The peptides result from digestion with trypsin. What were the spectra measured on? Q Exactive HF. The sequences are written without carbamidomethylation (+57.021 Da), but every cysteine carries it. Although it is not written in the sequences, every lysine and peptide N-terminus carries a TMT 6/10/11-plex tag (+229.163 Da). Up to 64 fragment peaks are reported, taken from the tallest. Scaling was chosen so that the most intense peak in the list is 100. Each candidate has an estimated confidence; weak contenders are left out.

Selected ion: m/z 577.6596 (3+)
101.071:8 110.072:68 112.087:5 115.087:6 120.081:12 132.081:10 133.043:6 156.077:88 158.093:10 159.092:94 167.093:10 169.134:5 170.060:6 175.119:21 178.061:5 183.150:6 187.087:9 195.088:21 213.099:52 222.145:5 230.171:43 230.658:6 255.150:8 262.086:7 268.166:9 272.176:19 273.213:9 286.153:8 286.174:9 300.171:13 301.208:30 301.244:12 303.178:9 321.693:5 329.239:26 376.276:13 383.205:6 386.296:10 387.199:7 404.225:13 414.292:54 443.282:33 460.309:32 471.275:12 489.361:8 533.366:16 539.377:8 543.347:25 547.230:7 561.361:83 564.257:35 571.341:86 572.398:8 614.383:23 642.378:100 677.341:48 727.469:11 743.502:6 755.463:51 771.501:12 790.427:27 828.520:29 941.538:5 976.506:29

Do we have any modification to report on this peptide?
No modification to report.

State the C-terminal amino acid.
R (arginine).

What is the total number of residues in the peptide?
Residues: 13.

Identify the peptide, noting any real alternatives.
VNQAIWLLCTGAR
Certainty: near certain
Also possible: none close

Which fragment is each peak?
imm Q = 101.071, imm R-NH3 = 112.087, imm C(cam) = 133.043, y1-NH3 = 158.093, imm W = 159.092, y1 = 175.119, intact tag = 230.171, internal-CT = 262.086, internal-IW-CO = 272.176, y3-NH3 = 286.153, internal-IW = 300.171, a1 = 301.244, y3 = 303.178, b1 = 329.239, y4-NH3 = 387.199, y4 = 404.225, b2 = 443.282, a3 = 543.347, y5-NH3 = 547.230, y5 = 564.257, b3 = 571.341, a4 = 614.383, b4 = 642.378, y6 = 677.341, a5 = 727.469, b5 = 755.463, y7 = 790.427, b6 = 941.538, y8 = 976.506

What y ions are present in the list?
y1, y3, y4, y5, y6, y7 and y8.

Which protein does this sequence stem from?
Small ribosomal subunit protein uS7 (Rps5, P97461), residues 147 to 159.

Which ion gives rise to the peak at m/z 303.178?
m/z 303.178 is identified as y3, representing the last 3 residues (GAR), charge 1+.

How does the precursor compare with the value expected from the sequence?
By calculation the m/z is 577.6573, which means an error of +4.0 ppm.